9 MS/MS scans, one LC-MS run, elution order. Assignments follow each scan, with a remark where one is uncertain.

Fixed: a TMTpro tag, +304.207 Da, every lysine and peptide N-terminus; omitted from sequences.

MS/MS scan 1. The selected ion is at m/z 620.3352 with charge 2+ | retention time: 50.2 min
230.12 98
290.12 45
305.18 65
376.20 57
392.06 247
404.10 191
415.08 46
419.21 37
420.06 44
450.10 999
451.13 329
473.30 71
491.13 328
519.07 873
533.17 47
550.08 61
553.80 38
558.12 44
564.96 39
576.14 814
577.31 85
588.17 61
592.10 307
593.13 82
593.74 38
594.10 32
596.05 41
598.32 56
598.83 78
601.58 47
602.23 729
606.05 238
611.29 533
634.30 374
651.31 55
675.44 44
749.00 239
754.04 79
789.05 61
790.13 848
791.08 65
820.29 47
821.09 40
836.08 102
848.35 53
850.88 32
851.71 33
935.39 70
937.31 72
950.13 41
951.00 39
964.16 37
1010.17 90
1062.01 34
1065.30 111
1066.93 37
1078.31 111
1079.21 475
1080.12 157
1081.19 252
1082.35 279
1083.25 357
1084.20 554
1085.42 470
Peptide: SVPSDFQR (confident)
Cleavages seen: 7 of 7
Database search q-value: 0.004
Marked peaks:
- y3, 450.10
- y4, 564.96
- y6, 749.00
- y7, 848.35
- b1, 392.06
- b2, 491.13
- b3, 588.17
- b5, 790.13
- b6, 937.31
- b7, 1065.30
- b2-H2O, 473.30
- precursor-H2O++, 611.29
- y3 iso1, 451.13
- b5 iso1, 791.08

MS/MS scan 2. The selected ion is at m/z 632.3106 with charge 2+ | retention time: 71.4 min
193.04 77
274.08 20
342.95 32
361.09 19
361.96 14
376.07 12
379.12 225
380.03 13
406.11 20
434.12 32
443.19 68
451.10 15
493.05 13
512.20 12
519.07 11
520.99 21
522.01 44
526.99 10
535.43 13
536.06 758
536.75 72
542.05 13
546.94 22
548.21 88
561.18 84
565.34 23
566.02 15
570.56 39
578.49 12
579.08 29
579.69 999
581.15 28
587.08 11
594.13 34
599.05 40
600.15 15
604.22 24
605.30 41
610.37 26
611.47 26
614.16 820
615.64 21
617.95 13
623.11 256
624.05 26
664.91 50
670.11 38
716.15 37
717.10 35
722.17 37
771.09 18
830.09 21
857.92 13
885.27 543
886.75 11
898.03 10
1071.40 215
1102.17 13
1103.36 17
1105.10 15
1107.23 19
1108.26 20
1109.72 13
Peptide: TSTAGYWSS (confident)
Cleavages seen: 5 of 8
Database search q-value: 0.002
Marked peaks:
- y2, 193.04
- y3, 379.12
- y5, 599.05
- y6, 670.11
- b3, 594.13
- b5, 722.17
- b6, 885.27
- b7, 1071.40
- y5-H2O, 581.15
- precursor-H2O++, 623.11
- y3 iso1, 380.03
- y5 iso1, 600.15

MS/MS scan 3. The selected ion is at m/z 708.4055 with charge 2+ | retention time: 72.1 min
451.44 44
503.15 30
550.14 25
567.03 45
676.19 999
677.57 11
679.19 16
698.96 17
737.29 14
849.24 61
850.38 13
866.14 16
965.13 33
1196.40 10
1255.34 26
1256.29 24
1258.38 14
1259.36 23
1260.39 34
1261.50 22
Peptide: M[Oxidation]DGIEVK (likely)
Marked peaks:
- y2, 550.14
- y3, 679.19
- y5, 849.24
- b2, 567.03
- b4, 737.29
- b5, 866.14
- b6, 965.13
- y5 iso1, 850.38

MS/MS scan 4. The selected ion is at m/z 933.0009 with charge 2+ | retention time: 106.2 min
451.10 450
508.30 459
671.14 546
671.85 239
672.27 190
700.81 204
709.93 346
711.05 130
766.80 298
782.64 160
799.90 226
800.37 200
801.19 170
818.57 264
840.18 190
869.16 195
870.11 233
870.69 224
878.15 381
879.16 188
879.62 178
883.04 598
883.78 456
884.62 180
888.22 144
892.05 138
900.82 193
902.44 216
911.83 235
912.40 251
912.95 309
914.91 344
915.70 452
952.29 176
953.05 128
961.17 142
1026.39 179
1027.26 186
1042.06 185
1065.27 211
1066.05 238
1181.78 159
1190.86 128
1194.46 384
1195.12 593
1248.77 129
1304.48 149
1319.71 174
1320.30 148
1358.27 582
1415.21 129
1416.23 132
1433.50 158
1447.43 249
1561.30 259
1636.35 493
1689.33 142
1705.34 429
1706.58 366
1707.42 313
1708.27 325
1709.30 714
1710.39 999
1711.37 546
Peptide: NQM[Dioxidation]ELLEYGK (possible)
Marked peaks:
- y1, 451.10
- y2, 508.30
- y3, 671.14
- y4, 800.37
- y6, 1026.39
- b3, 709.93
- b5, 952.29
- b6, 1065.27
- b7, 1194.46
- b3 iso1, 711.05

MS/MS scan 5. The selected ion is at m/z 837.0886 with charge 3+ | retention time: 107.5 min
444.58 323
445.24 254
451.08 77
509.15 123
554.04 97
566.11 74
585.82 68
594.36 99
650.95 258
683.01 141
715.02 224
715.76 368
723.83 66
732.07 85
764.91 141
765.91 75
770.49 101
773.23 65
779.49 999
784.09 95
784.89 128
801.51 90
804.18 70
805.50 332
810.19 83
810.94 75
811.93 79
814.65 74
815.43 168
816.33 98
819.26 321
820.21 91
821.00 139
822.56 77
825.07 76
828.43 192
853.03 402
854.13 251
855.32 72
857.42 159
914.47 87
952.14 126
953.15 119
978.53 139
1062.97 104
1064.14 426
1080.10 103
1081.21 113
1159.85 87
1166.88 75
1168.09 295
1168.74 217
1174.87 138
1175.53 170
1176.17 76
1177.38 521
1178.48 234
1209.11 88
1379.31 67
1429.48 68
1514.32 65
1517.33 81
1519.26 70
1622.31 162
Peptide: RPNTDELGLEQVGIEM[Dioxidation]TDR (probable)
Cleavages seen: 13 of 18
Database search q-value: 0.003
Marked peaks:
- y4, 554.04
- y7, 853.03
- b4, 773.23
- b5++, 444.58
- b6++, 509.15
- b7++, 566.11
- b8++, 594.36
- b9++, 650.95
- b10++, 715.76
- b11++, 779.49
- b13++, 857.42
- b14++, 914.47
- b15++, 978.53
- b18++, 1168.09
- b11-H2O++, 770.49
- y7 iso1, 854.13

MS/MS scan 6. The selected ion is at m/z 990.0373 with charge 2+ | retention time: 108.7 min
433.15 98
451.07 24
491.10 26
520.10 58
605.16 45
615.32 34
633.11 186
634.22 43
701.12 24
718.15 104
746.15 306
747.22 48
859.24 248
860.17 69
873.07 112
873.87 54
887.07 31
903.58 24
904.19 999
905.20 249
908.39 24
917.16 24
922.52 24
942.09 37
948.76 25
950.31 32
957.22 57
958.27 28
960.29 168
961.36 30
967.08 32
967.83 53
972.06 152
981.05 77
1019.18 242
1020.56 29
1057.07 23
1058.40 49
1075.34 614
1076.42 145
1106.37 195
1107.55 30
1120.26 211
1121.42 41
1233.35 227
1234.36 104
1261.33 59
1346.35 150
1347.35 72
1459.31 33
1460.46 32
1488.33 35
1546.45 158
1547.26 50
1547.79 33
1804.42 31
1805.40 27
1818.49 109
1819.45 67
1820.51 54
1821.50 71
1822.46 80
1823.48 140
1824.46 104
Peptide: QSLILTN[Deamidated]GENLSTGAR (confident)
Cleavages seen: 9 of 15
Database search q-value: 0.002
Marked peaks:
- y5, 491.10
- y7, 718.15
- y9, 904.19
- y10, 1019.18
- y11, 1120.26
- y12, 1233.35
- y13, 1346.35
- y15, 1546.45
- b1, 433.15
- b2, 520.10
- b3, 633.11
- b4, 746.15
- b5, 859.24
- b6, 960.29
- b7, 1075.34
- b9, 1261.33
- y7-NH3, 701.12
- y9-NH3, 887.07
- b7-NH3, 1058.40
- a3, 605.16
- b3 iso1, 634.22
- b4 iso1, 747.22
- b5 iso1, 860.17
- y9 iso1, 905.20
- b6 iso1, 961.36
- b7 iso1, 1076.42
- y11 iso1, 1121.42
- y12 iso1, 1234.36
- y13 iso1, 1347.35
- y15 iso1, 1547.26

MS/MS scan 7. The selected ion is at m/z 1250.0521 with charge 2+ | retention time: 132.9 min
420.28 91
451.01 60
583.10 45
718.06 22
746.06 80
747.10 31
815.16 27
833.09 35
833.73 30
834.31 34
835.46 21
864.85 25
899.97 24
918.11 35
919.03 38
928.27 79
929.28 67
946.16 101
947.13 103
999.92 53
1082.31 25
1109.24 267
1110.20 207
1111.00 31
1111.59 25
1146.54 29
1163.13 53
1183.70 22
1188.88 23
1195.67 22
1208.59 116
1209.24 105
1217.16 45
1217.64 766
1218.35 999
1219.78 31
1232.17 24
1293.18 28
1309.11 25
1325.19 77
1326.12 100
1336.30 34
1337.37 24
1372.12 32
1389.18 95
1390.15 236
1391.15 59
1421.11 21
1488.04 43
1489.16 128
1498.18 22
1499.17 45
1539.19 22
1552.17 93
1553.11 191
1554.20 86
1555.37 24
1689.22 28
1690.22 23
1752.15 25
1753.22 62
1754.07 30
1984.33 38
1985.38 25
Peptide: DYYSIYPEYGTM[Oxidation]EDFER via the M+1 peak (confident)
Cleavages seen: 8 of 16
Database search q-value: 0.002
Marked peaks:
- y3, 451.01
- y9, 1163.13
- y11, 1389.18
- y12, 1552.17
- b1, 420.28
- b2, 583.10
- b3, 746.06
- b4, 833.09
- b5, 946.16
- b6, 1109.24
- y11-NH3, 1372.12
- b4-H2O, 815.16
- b5-H2O, 928.27
- a3, 718.06
- a5, 918.11
- b3 iso1, 747.10
- b6 iso1, 1110.20

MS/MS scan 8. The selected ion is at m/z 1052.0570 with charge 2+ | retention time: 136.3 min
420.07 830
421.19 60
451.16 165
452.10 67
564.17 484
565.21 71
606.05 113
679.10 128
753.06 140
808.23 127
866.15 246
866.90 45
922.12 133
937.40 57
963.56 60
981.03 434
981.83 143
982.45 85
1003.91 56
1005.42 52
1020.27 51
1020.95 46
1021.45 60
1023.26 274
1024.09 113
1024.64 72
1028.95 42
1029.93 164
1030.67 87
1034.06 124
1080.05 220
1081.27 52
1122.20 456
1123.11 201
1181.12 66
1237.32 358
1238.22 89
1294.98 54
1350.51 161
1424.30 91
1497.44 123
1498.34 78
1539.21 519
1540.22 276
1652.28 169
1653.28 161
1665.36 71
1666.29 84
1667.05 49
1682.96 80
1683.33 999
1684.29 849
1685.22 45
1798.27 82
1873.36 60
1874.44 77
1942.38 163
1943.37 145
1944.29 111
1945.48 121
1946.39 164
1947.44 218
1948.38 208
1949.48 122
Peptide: N[Deamidated]GEFIDVTNEDLK (confident)
Cleavages seen: 11 of 12
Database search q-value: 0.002
Marked peaks:
- y1, 451.16
- y2, 564.17
- y3, 679.10
- y4, 808.23
- y5, 922.12
- y6, 1023.26
- y7, 1122.20
- y8, 1237.32
- y9, 1350.51
- y10, 1497.44
- b1, 420.07
- b3, 606.05
- b4, 753.06
- b5, 866.15
- b6, 981.03
- b10, 1424.30
- y6-H2O, 1005.42
- b1 iso1, 421.19
- y1 iso1, 452.10
- y2 iso1, 565.21
- y6 iso1, 1024.09
- y7 iso1, 1123.11
- y8 iso1, 1238.22
- y10 iso1, 1498.34

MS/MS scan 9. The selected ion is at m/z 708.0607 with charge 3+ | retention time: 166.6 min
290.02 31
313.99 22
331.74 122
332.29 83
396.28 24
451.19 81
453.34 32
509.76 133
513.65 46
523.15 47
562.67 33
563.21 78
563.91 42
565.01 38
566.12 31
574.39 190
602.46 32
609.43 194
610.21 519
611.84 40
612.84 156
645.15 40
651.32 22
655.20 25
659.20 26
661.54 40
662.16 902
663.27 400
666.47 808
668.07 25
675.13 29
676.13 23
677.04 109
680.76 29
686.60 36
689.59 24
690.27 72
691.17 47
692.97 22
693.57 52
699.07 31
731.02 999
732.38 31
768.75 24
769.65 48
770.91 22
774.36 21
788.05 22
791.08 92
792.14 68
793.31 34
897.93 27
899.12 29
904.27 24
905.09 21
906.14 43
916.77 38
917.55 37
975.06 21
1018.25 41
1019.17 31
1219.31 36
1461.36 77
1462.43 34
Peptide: AM[Oxidation]PGDLIEALEPNK (confident)
Cleavages seen: 9 of 13
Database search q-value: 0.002
From protein: Putative gene 39 protein (39, O48395)
Organism: Bacillus phage
Marked peaks:
- y1, 451.19
- y3, 662.16
- y3++, 331.74
- y4, 791.08
- y5, 904.27
- y8++, 609.43
- b2, 523.15
- b4, 677.04
- b7, 1018.25
- b7++, 509.76
- b8++, 574.39
- b9++, 610.21
- b10++, 666.47
- b11++, 731.02
- y3-NH3, 645.15
- b4-H2O, 659.20
- y3 iso1, 663.27
- b7 iso1, 1019.17

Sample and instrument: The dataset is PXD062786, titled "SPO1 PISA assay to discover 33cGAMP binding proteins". Organism: Bacillus phage SPO1. Infected lysate plus ligand (200 µM) heated 48–58 °C; soluble fraction reduced, alkylated, precipitated, trypsin/LysC digested, TMTpro 16-plex labelled, pooled, high-pH fractionated (6); Orbitrap Eclipse with FAIMS, 180-min nanoLC, SPS-MS3 quantification. Experimental condition: material: phage-infected cell lysate; extract: soluble protein after heat treatment (PISA); multiplexed conditions: buffer control, 3′3′-cGAMP 200 µM, 3′3′-cGG 200 µM; heat gradient 48–58 °C. Digest: trypsin. MS instrument: Orbitrap Eclipse | fragmentation: CID. Fragment tolerance: 0.5 m/z.